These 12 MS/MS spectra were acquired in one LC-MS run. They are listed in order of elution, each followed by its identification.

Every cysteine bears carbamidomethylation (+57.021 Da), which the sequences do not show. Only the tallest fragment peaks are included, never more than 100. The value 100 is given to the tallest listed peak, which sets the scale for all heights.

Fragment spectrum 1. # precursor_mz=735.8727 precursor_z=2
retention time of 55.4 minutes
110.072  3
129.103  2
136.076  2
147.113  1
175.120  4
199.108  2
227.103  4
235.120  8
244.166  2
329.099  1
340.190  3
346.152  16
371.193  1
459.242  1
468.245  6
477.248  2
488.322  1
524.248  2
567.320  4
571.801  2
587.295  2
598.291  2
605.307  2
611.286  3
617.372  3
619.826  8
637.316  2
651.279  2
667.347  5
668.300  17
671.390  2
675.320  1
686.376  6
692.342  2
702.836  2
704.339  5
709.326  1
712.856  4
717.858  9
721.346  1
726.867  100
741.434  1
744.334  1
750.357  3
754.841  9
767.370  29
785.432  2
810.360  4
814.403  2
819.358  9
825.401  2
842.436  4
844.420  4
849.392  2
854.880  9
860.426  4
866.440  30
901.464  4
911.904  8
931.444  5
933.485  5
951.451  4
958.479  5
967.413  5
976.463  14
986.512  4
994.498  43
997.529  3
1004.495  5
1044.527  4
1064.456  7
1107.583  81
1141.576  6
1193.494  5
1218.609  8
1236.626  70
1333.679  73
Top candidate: HPEIQVVGSGYER, 99%
Fragment assignments: 175.120 [y1], 524.248 [y4], 611.286 [y5], 668.300 [y6], 767.370 [y7], 866.440 [y8], 994.498 [y9], 1107.583 [y10], 1236.626 [y11], 1333.679 [y12], 667.347 [y12++], 235.120 [b2], 477.248 [b4], 605.307 [b5], 651.279 [y6-NH3], 1218.609 [y11-H2O], 346.152 [b3-H2O], 459.242 [b4-H2O], 587.295 [b5-H2O], 785.432 [b7-H2O], 986.512 [b10-H2O], 726.867 [p-H2O++], 199.108 [internal-PE-CO], 227.103 [internal-PE], 340.190 [internal-PEI], 371.193 [internal-EIQ], 468.245 [internal-PEIQ], 567.320 [internal-PEIQV], 110.072 [immonium H], 136.076 [immonium Y]

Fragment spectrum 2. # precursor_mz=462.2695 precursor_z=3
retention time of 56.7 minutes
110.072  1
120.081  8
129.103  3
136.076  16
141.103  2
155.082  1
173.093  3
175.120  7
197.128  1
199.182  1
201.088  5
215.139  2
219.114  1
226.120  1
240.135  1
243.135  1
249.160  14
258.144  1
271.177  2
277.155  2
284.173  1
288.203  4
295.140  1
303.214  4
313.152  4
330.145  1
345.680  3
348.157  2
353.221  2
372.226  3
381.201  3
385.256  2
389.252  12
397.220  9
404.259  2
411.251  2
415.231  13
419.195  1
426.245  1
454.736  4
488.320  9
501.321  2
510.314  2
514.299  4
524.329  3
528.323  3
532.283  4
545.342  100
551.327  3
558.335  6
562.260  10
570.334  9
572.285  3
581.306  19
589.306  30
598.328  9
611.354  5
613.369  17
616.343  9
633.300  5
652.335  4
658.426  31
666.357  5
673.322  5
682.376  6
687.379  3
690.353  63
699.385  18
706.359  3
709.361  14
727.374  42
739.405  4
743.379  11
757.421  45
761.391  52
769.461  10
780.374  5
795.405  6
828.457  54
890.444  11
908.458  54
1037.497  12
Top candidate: KGQTPSQIGVTLR, 99%
Fragment assignments: 175.120 [y1], 288.203 [y2], 389.252 [y3], 488.320 [y4], 545.342 [y5], 658.426 [y6], 415.231 [b4], 727.374 [b7], 271.177 [y2-NH3], 372.226 [y3-NH3], 769.461 [y7-NH3], 397.220 [b4-H2O], 581.306 [b6-H2O], 709.361 [b7-H2O], 240.135 [internal-GVT-H2O], 258.144 [internal-GVT], 295.140 [internal-PSQ-H2O], 313.152 [internal-PSQ]
Probable co-eluting peptide: YLAEFATGNDRK/3 at m/z 462.23, with 277.155 [b2], 303.214 [y2], 532.283 [y4], 589.306 [y5], 690.353 [y6], 761.391 [y7], 908.458 [y8], 1037.497 [y9]

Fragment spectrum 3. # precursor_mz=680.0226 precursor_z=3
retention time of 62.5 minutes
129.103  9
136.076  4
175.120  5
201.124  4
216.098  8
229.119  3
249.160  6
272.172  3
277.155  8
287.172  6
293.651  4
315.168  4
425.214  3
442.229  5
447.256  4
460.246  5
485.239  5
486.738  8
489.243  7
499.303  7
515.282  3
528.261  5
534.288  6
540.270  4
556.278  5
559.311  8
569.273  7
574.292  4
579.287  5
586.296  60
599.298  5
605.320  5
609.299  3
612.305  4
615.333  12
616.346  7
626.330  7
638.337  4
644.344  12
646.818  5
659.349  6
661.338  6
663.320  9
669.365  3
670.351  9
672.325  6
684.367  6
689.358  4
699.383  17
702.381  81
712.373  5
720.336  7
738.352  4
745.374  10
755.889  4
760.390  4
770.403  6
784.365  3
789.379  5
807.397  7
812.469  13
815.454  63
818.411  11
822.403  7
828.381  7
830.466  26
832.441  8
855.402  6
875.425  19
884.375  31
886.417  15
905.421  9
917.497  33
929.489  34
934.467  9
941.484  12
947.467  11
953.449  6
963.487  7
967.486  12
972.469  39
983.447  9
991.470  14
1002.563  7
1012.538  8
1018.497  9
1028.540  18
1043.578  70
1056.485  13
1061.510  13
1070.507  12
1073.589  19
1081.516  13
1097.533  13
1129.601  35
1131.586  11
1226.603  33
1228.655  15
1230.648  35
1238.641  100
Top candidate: AVVEESGKPEAEILPAGGER, 99%
Fragment assignments: 175.120 [y1], 489.243 [y5], 586.296 [y6], 293.651 [y6++], 699.383 [y7], 812.469 [y8], 1012.538 [y10], 1238.641 [y12], 712.373 [y14++], 755.889 [y15++], 934.467 [y18++], 528.261 [b5], 672.325 [b7], 1097.533 [b11], 1226.603 [b12], 670.351 [b13++], 569.273 [y6-NH3], 540.270 [b11-H2O++], 661.338 [b13-H2O++]

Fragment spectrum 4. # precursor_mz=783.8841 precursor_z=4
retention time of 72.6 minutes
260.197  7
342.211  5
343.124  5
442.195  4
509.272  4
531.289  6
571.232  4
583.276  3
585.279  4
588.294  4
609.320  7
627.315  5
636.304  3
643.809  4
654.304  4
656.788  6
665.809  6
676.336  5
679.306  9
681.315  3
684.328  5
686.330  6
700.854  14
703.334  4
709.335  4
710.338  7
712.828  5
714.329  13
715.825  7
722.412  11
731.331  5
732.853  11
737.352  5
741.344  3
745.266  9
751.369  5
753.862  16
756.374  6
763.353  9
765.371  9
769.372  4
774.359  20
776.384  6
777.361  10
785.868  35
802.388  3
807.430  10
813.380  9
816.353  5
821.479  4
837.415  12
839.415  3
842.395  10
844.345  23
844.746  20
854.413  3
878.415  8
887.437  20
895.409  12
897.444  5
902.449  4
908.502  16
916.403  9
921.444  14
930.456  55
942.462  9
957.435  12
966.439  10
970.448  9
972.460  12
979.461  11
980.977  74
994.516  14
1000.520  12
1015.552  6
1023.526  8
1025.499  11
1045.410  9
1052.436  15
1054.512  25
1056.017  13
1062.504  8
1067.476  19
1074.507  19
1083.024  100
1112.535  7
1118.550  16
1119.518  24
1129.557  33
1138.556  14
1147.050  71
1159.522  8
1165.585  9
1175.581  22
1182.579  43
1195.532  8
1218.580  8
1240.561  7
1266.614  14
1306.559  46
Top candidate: AAAGVSGSPAAGAGFTGEDEEELKRQEELQK, 90%
Fragment assignments: 837.415 [y13++], 930.456 [y15++], 980.977 [y16++], 1054.512 [y17++], 703.334 [y17+++], 1083.024 [y18++], 1118.550 [y19++], 1147.050 [y20++], 1182.579 [y21++], 1266.614 [y23++], 844.746 [y23+++], 897.444 [b12], 1025.499 [b14], 921.444 [y15-H2O++], 972.460 [y16-NH3++], 1074.507 [y18-NH3++], 583.276 [b8-H2O], 751.369 [b10-H2O]

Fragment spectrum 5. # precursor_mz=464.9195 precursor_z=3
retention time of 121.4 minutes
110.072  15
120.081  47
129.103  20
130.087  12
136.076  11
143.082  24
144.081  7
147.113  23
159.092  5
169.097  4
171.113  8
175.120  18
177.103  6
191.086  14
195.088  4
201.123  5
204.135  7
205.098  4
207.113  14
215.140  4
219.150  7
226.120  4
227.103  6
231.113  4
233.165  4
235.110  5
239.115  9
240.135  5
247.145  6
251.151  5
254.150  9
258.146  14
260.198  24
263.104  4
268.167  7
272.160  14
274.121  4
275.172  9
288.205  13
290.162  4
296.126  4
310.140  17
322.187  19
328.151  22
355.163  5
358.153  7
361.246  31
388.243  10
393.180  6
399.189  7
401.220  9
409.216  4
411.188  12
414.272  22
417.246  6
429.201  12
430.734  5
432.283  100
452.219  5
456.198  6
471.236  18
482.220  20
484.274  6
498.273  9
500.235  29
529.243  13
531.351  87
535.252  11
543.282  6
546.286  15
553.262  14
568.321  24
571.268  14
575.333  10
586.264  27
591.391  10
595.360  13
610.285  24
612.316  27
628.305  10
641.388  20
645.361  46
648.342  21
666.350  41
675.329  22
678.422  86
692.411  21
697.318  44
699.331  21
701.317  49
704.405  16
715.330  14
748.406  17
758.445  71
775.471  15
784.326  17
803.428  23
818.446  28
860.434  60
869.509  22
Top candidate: TPETAAGSFVATLK, 98%
Fragment assignments: 147.113 [y1], 260.198 [y2], 361.246 [y3], 432.283 [y4], 531.351 [y5], 678.422 [y6], 328.151 [b3], 429.201 [b4], 500.235 [b5], 571.268 [b6], 715.330 [b8], 129.103 [y1-H2O], 130.087 [y1-NH3], 414.272 [y4-H2O], 310.140 [b3-H2O], 411.188 [b4-H2O], 482.220 [b5-H2O], 553.262 [b6-H2O], 610.285 [b7-H2O], 697.318 [b8-H2O], 171.113 [a2], 543.282 [a6], 254.150 [internal-VAT-H2O], 272.160 [internal-VAT], 399.189 [internal-PETA], 120.081 [immonium F]

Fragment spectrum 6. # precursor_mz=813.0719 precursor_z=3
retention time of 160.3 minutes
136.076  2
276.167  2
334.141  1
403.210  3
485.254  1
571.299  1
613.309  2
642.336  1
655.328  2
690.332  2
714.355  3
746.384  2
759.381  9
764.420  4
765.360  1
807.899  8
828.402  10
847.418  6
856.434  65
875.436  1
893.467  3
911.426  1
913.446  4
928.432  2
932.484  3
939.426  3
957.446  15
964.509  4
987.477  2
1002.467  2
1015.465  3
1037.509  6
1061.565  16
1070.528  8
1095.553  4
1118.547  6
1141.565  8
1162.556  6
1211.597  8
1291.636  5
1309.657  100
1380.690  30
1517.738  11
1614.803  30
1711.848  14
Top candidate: ISYTFNPPHAPAAIENTQFYR, 99%
Fragment assignments: 485.254 [y3], 613.309 [y4], 714.355 [y5], 828.402 [y6], 957.446 [y7], 1070.528 [y8], 1141.565 [y9], 1309.657 [y11], 655.328 [y11++], 1380.690 [y12], 1517.738 [y13], 759.381 [y13++], 1614.803 [y14], 807.899 [y14++], 1711.848 [y15], 856.434 [y15++], 913.446 [y16++], 1037.509 [y18++], 1162.556 [y20++], 939.426 [y7-H2O], 1291.636 [y11-H2O], 847.418 [y15-H2O++], 403.210 [internal-PPHA], 571.299 [internal-PPHAPA], 136.076 [immonium Y]

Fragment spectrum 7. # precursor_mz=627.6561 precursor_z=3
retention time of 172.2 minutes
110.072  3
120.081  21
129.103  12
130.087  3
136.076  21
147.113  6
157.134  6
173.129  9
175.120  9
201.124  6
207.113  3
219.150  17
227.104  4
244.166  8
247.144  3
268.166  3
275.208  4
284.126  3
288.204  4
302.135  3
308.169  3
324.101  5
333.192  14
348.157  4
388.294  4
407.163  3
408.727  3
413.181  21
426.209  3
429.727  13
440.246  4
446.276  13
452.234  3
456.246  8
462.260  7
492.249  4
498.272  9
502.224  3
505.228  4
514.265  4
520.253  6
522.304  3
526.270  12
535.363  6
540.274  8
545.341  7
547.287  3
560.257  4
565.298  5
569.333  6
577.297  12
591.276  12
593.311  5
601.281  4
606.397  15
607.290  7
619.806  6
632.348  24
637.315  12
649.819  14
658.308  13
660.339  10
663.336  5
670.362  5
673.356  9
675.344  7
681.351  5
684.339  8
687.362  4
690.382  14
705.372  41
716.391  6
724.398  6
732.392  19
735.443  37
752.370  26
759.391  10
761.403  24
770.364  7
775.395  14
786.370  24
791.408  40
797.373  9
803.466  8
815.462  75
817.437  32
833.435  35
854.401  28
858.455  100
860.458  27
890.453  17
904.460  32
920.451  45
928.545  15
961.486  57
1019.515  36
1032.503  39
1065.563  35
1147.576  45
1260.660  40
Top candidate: GM(+15.99)TTLLSSLGAQCVIASR, 99%
Fragment assignments: 175.120 [y1], 333.192 [y3], 446.276 [y4], 545.341 [y5], 705.372 [y6], 833.435 [y7], 904.460 [y8], 961.486 [y9], 681.351 [y13++], 407.163 [b4], 520.253 [b5], 687.362 [y6-H2O], 456.246 [b5-CH4SO], 502.224 [b5-H2O], 569.333 [b6-CH4SO], 492.249 [a5]

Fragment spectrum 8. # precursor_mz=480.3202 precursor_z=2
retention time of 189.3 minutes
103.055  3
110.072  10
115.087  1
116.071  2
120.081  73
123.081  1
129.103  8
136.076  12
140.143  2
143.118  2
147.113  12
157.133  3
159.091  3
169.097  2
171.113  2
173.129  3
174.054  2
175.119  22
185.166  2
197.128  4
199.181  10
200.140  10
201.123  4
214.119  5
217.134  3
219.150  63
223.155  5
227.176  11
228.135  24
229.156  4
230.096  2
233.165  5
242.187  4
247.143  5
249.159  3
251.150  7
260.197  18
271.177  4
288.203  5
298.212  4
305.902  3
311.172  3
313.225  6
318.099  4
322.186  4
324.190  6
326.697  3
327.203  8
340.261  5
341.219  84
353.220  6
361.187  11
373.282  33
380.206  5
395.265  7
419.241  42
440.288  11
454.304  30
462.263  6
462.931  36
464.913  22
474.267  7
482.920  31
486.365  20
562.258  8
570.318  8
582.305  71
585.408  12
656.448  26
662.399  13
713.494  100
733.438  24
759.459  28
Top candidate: FVNLIILK, 99%
Fragment assignments: 147.113 [y1], 260.197 [y2], 373.282 [y3], 486.365 [y4], 713.494 [y6], 247.143 [b2], 361.187 [b3], 474.267 [b4], 129.103 [y1-H2O], 242.187 [y2-H2O], 219.150 [a2], 327.203 [internal-VNL], 340.261 [internal-LII], 341.219 [internal-NLI], 440.288 [internal-VNLI], 454.304 [internal-NLII], 120.081 [immonium F]

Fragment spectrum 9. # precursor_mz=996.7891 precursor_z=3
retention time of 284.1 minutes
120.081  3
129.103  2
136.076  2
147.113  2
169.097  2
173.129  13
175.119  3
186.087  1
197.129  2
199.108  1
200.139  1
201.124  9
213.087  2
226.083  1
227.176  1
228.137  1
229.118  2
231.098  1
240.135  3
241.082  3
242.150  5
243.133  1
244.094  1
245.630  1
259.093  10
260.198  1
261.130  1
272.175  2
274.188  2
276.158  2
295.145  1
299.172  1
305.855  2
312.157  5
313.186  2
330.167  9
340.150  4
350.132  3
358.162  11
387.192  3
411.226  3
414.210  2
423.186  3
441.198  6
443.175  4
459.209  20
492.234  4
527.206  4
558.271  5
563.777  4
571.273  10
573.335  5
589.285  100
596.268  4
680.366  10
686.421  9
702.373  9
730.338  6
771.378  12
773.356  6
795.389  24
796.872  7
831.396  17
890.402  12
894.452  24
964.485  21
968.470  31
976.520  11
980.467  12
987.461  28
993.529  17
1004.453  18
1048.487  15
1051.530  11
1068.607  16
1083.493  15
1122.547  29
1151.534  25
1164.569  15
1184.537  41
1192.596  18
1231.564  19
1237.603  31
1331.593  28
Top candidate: TVEEVVDNESFFNFFTDHEIPSEEK, 99%
Fragment assignments: 147.113 [y1], 276.158 [y2], 492.234 [y4], 589.285 [y5], 295.145 [y5++], 702.373 [y6], 831.396 [y7], 968.470 [y8], 1083.493 [y9], 1184.537 [y10], 1331.593 [y11], 796.872 [y13++], 987.461 [y16++], 201.124 [b2], 330.167 [b3], 459.209 [b4], 558.271 [b5], 129.103 [y1-H2O], 387.192 [y3-H2O], 571.273 [y5-H2O], 312.157 [b3-H2O], 441.198 [b4-H2O], 1231.564 [b11-H2O], 173.129 [a2], 226.083 [internal-NE-H2O], 229.118 [internal-VE], 231.098 [internal-EE-CO], 241.082 [internal-EE-H2O], 243.133 [internal-EI], 244.094 [internal-NE], 259.093 [internal-EE], 340.150 [internal-VEE-H2O], 358.162 [internal-VEE], 443.175 [internal-PSEE], 120.081 [immonium F]

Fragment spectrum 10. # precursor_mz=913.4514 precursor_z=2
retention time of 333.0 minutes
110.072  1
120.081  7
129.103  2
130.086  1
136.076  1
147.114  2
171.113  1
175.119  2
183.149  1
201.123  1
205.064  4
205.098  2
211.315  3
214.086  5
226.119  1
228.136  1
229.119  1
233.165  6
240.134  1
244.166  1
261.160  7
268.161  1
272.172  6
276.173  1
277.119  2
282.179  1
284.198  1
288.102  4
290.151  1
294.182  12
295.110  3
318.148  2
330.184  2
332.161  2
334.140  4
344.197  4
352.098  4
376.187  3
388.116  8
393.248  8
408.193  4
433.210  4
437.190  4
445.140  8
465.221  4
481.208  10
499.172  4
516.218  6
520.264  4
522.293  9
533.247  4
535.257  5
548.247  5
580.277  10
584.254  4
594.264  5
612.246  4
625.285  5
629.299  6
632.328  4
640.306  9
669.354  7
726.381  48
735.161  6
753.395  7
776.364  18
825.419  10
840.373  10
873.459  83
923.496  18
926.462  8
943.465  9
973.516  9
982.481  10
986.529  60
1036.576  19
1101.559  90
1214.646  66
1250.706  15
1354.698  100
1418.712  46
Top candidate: IFM(+15.99)GM(+15.99)LDIFGFEVFK, 99%
Fragment assignments: 147.114 [y1], 294.182 [y2], 393.248 [y3], 522.293 [y4], 669.354 [y5], 726.381 [y6], 873.459 [y7], 986.529 [y8], 1101.559 [y9], 1214.646 [y10], 1418.712 [y12], 261.160 [b2], 408.193 [b3], 465.221 [b4], 612.246 [b5], 840.373 [b7], 129.103 [y1-H2O], 130.086 [y1-NH3], 276.173 [y2-H2O], 1354.698 [y12-CH4SO], 344.197 [b3-CH4SO], 776.364 [b7-CH4SO], 233.165 [a2], 584.254 [a5], 201.123 [internal-LD-CO], 205.064 [internal-M(+15.99)G], 205.098 [internal-FG], 229.119 [internal-LD], 277.119 [internal-FE], 295.110 [internal-FM(+15.99)], 318.148 [internal-GM(+15.99)L], 334.140 [internal-GFE], 352.098 [internal-M(+15.99)GM(+15.99)], 376.187 [internal-DIF], 433.210 [internal-DIFG], 481.208 [internal-FGFE], 120.081 [immonium F]

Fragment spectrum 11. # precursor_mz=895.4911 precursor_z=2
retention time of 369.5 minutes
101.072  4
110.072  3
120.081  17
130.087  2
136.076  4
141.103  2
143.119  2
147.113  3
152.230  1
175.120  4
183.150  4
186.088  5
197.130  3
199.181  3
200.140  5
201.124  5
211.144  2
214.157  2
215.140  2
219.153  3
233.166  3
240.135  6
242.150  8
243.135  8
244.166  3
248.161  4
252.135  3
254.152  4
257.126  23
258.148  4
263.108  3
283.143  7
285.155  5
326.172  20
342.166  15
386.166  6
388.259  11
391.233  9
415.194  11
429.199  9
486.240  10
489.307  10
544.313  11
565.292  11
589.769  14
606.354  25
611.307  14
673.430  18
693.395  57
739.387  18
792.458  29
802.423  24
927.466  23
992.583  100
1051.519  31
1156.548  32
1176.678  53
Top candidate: AGQIEDAISLVSAFLQK, 98%
Fragment assignments: 147.113 [y1], 388.259 [y3], 606.354 [y5], 693.395 [y6], 792.458 [y7], 992.583 [y9], 1176.678 [y11], 257.126 [b3], 130.087 [y1-NH3], 258.148 [y2-NH3], 101.072 [a2], 186.088 [internal-GQ], 201.124 [internal-IS], 214.157 [internal-QI-CO], 215.140 [internal-IE-CO], 242.150 [internal-QI], 243.135 [internal-IE], 429.199 [internal-IEDA], 120.081 [immonium F]

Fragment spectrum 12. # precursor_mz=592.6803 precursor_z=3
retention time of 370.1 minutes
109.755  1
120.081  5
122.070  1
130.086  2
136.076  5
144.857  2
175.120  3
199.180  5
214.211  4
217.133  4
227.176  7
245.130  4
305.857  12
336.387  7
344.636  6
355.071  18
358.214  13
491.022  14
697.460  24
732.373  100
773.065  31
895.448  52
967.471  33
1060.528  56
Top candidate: LILLPFIAYGGSWLGR, 90%
Fragment assignments: 175.120 [y1], 732.373 [y7], 895.448 [y8], 227.176 [b2], 697.460 [b6], 199.180 [a2], 217.133 [internal-PF-CO], 245.130 [internal-PF], 358.214 [internal-LPF], 120.081 [immonium F], 136.076 [immonium Y]

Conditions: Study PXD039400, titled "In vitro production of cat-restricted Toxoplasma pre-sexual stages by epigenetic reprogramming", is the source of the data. The study's record names Homo sapiens and Toxoplasma gondii RH. Digestion protease: trypsin. Acquisition instrument: Q Exactive HF.